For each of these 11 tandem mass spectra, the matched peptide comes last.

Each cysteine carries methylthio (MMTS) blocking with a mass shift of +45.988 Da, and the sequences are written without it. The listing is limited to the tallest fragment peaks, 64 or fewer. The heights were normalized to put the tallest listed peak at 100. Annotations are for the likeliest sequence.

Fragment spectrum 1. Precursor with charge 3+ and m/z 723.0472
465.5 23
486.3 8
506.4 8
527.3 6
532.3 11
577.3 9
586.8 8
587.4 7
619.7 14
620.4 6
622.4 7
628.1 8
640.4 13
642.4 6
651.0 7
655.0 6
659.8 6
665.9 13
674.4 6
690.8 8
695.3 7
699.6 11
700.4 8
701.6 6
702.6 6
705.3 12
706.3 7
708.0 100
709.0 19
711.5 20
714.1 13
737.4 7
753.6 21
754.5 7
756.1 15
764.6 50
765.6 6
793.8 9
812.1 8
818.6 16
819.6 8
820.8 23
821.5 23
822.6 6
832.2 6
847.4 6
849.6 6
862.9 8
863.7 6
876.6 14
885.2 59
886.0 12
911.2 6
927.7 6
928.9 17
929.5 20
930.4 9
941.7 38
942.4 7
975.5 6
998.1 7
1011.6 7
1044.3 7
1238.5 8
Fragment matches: y11(2+) at 708.0, y14(2+) at 885.2, y12(2+) at 764.6, y15(2+) at 941.7, y7(2+) at 465.5, y13(2+) at 820.8, b7 at 753.6, y7 at 929.5, b14(2+) at 818.6, b11(2+) at 619.7, y16(3+) at 665.9, b6 at 640.4, y4 at 532.3, y7+i at 930.4, b11 at 1238.5, y15(3+) at 628.1, y9(2+) at 586.8, y16(2+) at 998.1, b7+i at 754.5, y10(2+) at 651.0, b8-H2O at 849.6, b5 at 527.3, b16(2+) at 975.5
Suggested sequence: GDILQILNQKDPNWWQAK
Reliability: confident, 99%
Could also be: none found

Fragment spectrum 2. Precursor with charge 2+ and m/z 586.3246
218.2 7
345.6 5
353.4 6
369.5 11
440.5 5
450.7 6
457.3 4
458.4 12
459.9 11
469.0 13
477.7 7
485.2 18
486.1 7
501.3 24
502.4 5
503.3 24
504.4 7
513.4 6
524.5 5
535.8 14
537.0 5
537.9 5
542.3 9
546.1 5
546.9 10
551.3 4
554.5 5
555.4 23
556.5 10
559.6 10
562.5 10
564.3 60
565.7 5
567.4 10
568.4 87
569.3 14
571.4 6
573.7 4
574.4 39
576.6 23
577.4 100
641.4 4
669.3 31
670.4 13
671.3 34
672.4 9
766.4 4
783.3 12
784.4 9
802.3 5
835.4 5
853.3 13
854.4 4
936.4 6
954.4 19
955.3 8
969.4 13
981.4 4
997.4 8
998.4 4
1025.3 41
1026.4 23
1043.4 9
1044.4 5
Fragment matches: parent-H2O(2+) at 577.4, b11 at 1025.3, y6 at 574.4, y7 at 671.3, b7 at 669.3, y5 at 503.3, b5 at 501.3, b11+i at 1026.4, b10 at 954.4, y5-H2O or y10(2+) at 485.2, y11(2+) at 535.8, b9 at 853.3, y10 at 969.4, b7+i at 670.4, y7+i at 672.4, b10+i at 955.3, y5+i at 504.4, y2 at 218.2, b10-H2O at 936.4, b5+i at 502.4, b9-H2O at 835.4, b8 at 766.4, b9+i at 854.4, a7 at 641.4
Suggested sequence: TTAARPAPSTAK
Reliability: confident, 99%
Could also be: none found

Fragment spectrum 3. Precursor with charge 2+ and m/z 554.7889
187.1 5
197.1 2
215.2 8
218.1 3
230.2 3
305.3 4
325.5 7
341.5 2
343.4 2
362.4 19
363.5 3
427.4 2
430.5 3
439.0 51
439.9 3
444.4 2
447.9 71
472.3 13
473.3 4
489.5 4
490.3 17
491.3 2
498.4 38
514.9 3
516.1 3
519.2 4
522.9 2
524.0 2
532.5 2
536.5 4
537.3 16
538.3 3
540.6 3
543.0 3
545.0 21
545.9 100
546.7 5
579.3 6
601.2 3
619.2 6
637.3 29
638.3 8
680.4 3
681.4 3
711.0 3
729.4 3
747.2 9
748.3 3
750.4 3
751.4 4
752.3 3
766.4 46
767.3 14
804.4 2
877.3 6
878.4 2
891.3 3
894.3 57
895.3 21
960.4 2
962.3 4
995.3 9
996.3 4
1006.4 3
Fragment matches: parent-H2O(2+) at 545.9, y8(2+) at 447.9, y8 at 894.3, y7 at 766.4, y9(2+) at 498.4, y6 at 637.3, y8+i at 895.3, y4 at 362.4, y5 at 490.3, y7+i at 767.3, b4 at 472.3, b6 at 747.2, y9 at 995.3, b2 at 215.2, y6+i at 638.3, y8-NH3 at 877.3, a2 at 187.1, y9+i at 996.3, b9 at 962.3, y3 at 305.3, b6-H2O at 729.4, y2 at 218.1, b5-H2O at 601.2, y4+i at 363.5, b8 at 891.3, y8-NH3+i at 878.4, y5+i at 491.3, b7 at 804.4, b2-H2O at 197.1
Suggested sequence: ITQEFQGSAK
Reliability: probable, 90%
Could also be: none found

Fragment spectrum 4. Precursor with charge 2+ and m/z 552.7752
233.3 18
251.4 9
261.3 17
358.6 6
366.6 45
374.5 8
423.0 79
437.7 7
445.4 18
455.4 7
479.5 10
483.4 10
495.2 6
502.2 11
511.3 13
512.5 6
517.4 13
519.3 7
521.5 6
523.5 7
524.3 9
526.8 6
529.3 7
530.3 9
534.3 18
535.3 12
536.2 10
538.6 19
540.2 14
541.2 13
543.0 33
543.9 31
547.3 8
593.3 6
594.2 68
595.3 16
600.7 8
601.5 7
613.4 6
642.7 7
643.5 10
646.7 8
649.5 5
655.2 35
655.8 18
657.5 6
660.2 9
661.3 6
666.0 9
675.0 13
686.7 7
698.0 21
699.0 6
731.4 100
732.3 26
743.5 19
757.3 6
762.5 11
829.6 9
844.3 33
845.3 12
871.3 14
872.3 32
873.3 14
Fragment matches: y6 at 731.4, y7(2+) at 423.0, y5 at 594.2, y6(2+) or b6(2+) at 366.6, y7 at 844.3, y6+i at 732.3, y4 at 445.4, a2 at 233.3, b2 at 261.3, y5+i at 595.3, b4 at 511.3, y7+i at 845.3, y8(2+) at 479.5, b5 at 660.2
Suggested sequence: FIIHCAAQR
Reliability: confident, 99%
Could also be: none found

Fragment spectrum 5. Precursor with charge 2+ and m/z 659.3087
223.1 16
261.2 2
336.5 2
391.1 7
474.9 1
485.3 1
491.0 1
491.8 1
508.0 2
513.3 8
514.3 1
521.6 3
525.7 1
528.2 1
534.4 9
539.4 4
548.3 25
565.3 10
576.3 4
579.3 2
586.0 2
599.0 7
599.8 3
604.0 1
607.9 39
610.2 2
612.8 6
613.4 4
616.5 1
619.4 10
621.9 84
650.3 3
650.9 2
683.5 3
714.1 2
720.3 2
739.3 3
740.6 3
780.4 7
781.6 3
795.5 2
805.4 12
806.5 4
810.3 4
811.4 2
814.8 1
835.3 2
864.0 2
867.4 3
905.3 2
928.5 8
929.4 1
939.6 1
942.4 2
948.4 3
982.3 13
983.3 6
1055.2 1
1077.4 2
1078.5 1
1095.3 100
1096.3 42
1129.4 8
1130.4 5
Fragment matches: b10 at 1095.3, b11(2+) at 621.9, b10+i at 1096.3, b10(2+) at 548.3, y2 at 223.1, b9 at 982.3, y8 at 805.4, b4 at 513.3, b9+i at 983.3, b7 at 810.3, y8+i at 806.5, b6 at 739.3, parent-H2O(2+) at 650.3, b8 at 867.4, b5 at 610.2, b7+i at 811.4, b4+i at 514.3
Suggested sequence: FDLHPEAGDIFG
Reliability: confident, 99%
Could also be: none found

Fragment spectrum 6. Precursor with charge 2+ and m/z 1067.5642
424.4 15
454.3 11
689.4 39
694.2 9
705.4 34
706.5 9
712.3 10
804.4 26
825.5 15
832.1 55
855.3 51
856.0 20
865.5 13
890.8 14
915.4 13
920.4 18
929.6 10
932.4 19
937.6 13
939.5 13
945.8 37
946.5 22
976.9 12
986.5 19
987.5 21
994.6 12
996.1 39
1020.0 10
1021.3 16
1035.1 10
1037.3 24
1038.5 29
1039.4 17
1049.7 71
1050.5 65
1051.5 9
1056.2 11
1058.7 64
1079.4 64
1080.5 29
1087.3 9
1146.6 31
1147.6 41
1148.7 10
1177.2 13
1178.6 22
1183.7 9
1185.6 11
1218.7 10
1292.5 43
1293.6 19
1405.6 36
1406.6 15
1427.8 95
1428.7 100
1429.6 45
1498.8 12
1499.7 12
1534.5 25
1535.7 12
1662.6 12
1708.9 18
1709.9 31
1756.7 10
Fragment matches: parent-H2O(2+) at 1058.7, y9 at 1079.4, y14(2+) at 832.1, y11 at 1292.5, y6 at 689.4, y16(2+) at 945.8, y12 at 1405.6, b9-NH3 at 1038.5, y9+i at 1080.5, y7 at 804.4, y13 at 1534.5, b9-H2O at 1037.3, y10 at 1178.6, y8 at 932.4, y11+i at 1293.6, b9-NH3+i at 1039.4, y12+i at 1406.6, b8-NH3 at 939.5, y8-NH3 at 915.4, y14 at 1662.6, y13+i at 1535.7, b17(2+) or y17-H2O(2+) at 994.6, b6-NH3 at 712.3, b15-NH3 at 1756.7
Suggested sequence: QDLDKELNVFQDSLQTLK
Reliability: probable, 90%
Could also be: none found

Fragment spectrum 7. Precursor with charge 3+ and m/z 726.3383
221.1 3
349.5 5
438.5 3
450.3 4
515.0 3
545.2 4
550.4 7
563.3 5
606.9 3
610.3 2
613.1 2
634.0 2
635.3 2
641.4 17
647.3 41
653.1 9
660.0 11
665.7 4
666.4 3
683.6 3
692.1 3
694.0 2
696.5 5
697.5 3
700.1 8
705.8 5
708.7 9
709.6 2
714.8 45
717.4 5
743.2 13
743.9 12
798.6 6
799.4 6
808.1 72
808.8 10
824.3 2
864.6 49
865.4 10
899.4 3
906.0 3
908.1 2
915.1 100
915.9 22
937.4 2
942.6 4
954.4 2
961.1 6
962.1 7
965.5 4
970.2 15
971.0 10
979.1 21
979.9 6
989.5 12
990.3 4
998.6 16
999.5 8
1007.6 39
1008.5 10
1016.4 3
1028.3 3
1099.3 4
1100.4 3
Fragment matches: y16(2+) at 915.1, y14(2+) at 808.1, y15(2+) at 864.6, y18(2+) at 1007.6, y17(2+) at 979.1, y18-H2O(2+) at 998.6, y17-H2O(2+) at 970.2, y13(2+) at 743.2, y17(3+) at 653.1, y12(2+) at 700.1, y10(2+) at 550.4, b5 at 563.3, b5-H2O at 545.2, b4 at 450.3, b8 at 965.5, y11(2+) at 606.9, y9 at 1028.3, b2 at 221.1, y5 at 610.3
Suggested sequence: YGQTLESWIADDTSGDYKK
Reliability: confident, 99%
Could also be: none found

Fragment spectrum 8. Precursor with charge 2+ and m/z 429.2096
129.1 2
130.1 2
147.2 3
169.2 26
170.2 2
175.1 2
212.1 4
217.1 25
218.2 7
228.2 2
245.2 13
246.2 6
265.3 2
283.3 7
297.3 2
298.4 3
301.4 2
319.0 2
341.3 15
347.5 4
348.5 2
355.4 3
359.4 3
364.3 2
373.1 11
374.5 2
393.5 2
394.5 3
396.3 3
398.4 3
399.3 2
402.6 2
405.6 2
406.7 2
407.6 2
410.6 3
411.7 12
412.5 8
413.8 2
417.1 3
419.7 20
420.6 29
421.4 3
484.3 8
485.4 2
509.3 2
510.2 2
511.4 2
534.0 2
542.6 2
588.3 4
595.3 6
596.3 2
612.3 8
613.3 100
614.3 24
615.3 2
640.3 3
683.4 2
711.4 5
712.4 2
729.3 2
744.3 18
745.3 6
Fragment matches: y5 at 613.3, a2 at 217.1, y5+i at 614.3, y6 at 744.3, b2 at 245.2, y6(2+) at 373.1, y4 at 484.3, a5 at 612.3, y2 at 218.2, y5-H2O at 595.3, y6+i at 745.3, b6 at 711.4, y3 at 355.4, y1 at 147.2, b5 at 640.3, y4+i at 485.4, y1-H2O at 129.1, b6+i at 712.4
Suggested sequence: LMEEHAK
Reliability: probable, 90%
Could also be: none found

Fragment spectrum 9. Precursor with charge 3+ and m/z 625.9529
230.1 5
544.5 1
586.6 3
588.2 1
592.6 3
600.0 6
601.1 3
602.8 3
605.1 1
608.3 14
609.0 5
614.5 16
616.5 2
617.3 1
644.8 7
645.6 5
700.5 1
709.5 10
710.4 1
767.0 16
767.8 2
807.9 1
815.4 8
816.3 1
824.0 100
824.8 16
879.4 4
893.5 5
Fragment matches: y14(2+) at 824.0, y13(2+) at 767.0, y12(2+) at 709.5, y11(2+) at 644.8, b2 at 230.1, b5 at 588.2
Suggested sequence: TQNDESNNIIDDDRAR
Reliability: probable, 90%
Could also be: none found

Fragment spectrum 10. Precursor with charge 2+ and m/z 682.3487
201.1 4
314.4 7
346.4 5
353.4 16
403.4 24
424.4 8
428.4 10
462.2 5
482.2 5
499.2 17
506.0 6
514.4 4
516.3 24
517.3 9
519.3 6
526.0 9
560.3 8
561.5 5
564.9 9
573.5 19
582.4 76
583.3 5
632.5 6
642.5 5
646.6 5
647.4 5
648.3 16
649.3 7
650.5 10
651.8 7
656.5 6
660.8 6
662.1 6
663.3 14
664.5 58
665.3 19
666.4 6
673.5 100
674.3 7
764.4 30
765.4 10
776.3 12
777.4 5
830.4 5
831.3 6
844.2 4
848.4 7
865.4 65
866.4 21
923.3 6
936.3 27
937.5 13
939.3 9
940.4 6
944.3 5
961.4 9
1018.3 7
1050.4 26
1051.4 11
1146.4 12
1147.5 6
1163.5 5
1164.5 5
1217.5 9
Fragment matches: parent-H2O(2+) at 673.5, y11(2+) at 582.4, y8 at 865.4, y7 at 764.4, y9 at 936.3, y10 at 1050.4, y5 at 516.3, y8+i at 866.4, y11-H2O(2+) at 573.5, b5 at 499.2, y6 at 663.3, y9+i at 937.5, b11 at 1146.4, y10+i at 1051.4, y7+i at 765.4, b9 at 961.4, y5+i at 517.3, y10(2+) at 526.0, b12 at 1217.5, b8-NH3 at 831.3, b11+i at 1147.5, b8-H2O at 830.4, b5-NH3 at 482.2
Suggested sequence: AELNATTM[+15.9949]LGQAK
Reliability: confident, 99%
Could also be: none found

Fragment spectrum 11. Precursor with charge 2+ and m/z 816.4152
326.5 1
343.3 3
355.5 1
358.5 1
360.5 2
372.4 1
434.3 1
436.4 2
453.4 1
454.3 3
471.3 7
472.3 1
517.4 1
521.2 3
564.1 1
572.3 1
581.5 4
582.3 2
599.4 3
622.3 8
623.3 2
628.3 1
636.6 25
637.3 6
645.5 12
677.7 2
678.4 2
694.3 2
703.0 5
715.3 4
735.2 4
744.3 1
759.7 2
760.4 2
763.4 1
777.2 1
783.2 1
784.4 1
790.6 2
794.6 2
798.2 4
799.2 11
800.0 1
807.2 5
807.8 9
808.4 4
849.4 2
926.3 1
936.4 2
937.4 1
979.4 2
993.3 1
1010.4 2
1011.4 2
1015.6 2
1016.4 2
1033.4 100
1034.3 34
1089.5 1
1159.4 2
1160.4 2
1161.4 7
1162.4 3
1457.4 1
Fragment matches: y9 at 1033.4, y9+i at 1034.3, y11-H2O(2+) at 636.6, y11(2+) at 645.5, y5 at 622.3, y10 at 1161.4, b4 at 471.3, y12(2+) at 703.0, y6 at 735.2, y4 at 521.2, b5 at 599.4, y10+i at 1162.4, b3 at 343.3, b4-NH3 at 454.3, y9-NH3 at 1016.4, y8 at 936.4, b9 at 1010.4, y7 at 849.4, y5+i at 623.3, b4+i at 472.3, y8+i at 937.4
Suggested sequence: LNDQKPSNITSQMR
Reliability: confident, 99%
Could also be: none found

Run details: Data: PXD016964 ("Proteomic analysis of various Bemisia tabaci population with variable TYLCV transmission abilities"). Sample species: Bemisia tabaci. Sample conditions: material: whole adult insects; medium: cotton seedlings. Digestion protease: trypsin. Instrument of acquisition: LTQ Orbitrap Velos. Fragment m/z values are accurate only to about 0.5.